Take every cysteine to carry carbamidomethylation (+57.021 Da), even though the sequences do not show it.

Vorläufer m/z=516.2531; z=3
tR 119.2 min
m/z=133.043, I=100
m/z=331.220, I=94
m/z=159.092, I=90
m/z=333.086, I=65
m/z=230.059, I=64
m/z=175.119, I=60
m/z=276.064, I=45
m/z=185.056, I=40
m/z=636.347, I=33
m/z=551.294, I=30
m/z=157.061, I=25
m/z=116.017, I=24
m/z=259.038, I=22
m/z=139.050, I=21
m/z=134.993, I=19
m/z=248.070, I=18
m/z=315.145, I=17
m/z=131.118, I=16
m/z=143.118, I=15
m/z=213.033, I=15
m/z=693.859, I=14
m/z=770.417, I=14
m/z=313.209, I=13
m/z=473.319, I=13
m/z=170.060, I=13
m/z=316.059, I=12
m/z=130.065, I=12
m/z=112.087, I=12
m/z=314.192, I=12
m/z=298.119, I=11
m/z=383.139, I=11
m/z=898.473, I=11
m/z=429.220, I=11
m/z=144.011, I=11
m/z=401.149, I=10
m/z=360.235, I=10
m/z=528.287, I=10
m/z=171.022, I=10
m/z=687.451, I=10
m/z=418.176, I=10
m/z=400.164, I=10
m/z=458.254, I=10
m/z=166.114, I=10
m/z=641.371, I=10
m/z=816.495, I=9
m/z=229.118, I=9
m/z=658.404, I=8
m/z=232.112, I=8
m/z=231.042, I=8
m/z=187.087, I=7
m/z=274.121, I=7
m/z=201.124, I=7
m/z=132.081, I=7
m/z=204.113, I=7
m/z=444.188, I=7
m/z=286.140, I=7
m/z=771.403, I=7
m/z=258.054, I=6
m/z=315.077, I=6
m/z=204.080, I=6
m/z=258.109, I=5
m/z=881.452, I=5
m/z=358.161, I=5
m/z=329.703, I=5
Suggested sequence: CDGLWQELVDRR, probability 99%
Monoisotopic mass: 1545.7358 Da
Mass error: +1.1 ppm
Matched intensity: 60%
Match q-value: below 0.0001
Protein's organism: Leishmania tarentolae
Order taken from the database: Q6-E7, L8-D10
Identified fragments: R-NH3 immonium at 112.087, a1+ at 133.043, W immonium at 159.092, y2++ at 166.114, y1+ at 175.119, a2+ at 248.070, b2-H2O+ at 258.054, internal-QE at 258.109, b2+ at 276.064, internal-DGL at 286.140, y2-H2O+ at 313.209, y2-NH3+ at 314.192, b3-H2O+ at 315.077, internal-WQ at 315.145, y5++ at 329.703, y2+ at 331.220, b3+ at 333.086, y3-NH3+ at 429.220, internal-WQE at 444.188, y7++ at 458.254, y4-NH3+ at 528.287, y8++ at 551.294, y10++ at 636.347, y5-NH3+ at 641.371, y5+ at 658.404, y11++ at 693.859, y6-NH3+ at 770.417, y7-NH3+ at 898.473

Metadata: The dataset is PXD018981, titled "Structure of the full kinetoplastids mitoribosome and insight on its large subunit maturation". The study covers Leishmania tarentolae and Trypanosoma cruzi cruzi. Enzymatic digestion was performed using trypsin. Tandem mass spectra were obtained on Q Exactive by means of HCD fragmentation.